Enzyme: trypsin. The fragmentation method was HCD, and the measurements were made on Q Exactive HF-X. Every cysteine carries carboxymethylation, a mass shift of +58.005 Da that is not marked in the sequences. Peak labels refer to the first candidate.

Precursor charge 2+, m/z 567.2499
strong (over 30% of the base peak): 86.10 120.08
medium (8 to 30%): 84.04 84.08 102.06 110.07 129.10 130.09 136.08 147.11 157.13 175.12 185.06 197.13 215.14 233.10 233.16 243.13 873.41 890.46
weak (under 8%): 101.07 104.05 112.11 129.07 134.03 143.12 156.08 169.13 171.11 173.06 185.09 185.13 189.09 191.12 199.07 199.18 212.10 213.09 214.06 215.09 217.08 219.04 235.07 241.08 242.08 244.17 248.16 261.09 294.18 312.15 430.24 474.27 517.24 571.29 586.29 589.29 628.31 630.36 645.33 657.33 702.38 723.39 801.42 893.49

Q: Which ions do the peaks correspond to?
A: 84.04 Imm-E-H2O, 102.06 Imm-E, 120.08 Imm-F, 134.03 a1, 136.08 Imm-Y, 175.12 y1, 233.10 a2, 261.09 b2, 586.29 y4, 657.33 y5, 873.41 y7

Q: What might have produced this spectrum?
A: CVSEATFYR
ID confidence: 99%

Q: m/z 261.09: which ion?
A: Identity of m/z 261.09: b2 - the first 2 residues (CV), charge 1+.

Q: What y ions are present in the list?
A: y1, y4, y5 and y7.

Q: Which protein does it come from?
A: KIAA0513 (KIAA0513, A0A5F4WCK3, Callithrix jacchus), residues 149 to 157.

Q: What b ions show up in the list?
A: b2.